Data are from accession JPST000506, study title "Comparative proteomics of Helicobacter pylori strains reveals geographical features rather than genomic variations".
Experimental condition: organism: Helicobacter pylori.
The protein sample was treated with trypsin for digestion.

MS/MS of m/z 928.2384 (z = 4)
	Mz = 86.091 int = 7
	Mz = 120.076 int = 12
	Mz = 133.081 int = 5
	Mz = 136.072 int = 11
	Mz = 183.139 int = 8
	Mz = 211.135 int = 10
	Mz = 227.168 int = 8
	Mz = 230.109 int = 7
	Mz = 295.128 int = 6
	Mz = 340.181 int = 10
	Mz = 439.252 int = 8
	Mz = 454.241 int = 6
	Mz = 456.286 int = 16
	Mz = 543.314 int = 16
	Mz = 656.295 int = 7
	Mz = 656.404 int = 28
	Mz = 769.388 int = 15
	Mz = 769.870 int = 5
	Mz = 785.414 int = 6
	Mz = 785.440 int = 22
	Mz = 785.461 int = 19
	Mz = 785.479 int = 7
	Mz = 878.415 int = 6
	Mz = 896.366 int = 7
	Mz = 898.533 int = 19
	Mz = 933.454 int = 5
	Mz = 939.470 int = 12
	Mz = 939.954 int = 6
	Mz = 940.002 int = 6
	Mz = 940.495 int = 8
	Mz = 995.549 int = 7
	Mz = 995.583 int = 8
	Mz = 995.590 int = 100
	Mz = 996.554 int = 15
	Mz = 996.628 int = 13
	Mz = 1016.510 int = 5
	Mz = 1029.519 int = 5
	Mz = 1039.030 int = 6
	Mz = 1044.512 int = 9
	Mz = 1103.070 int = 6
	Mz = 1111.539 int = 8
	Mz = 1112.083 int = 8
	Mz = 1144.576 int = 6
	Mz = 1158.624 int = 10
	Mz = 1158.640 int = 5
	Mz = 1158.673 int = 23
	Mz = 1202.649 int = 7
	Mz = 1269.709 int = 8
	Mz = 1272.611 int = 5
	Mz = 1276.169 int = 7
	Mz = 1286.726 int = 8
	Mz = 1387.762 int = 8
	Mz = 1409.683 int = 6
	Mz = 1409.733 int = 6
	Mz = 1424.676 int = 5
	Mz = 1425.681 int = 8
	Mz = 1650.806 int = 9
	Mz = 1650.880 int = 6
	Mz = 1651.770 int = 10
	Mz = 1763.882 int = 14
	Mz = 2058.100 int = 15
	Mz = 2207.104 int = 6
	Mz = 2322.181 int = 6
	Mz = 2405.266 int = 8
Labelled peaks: 456.286 -> y4, 543.314 -> y5, 656.404 -> y6, 785.461 -> y7, 898.533 -> y8, 995.590 -> y9, 1158.640 -> y10, 1044.512 -> b9, 1272.611 -> b11, 1409.683 -> b12, 769.388 -> b13(2+), 1650.880 -> b14, 1112.083 -> b19(2+), 2058.100 -> b18-18, 1103.070 -> b19-18(2+), 2405.266 -> b21-18, 1016.510 -> a9
Rank 1: LLAEAFDHFVEHKLINPTFVTEYPIEISPLAR (prob. 55%) / LLAEAFDHFVEHKLINPTFVTQYPIEISPLAR picked at isotope +1 (prob. 15%) / LLAEAFDHFVEHQLINPTFVTEYPIEISPLAR (prob. 15%) / LLAEAFDHFVEHQLINPTFVTQYPIEISPLAR picked at isotope +1 (prob. 5%)
Precursor neutral mass: 3708.924 Da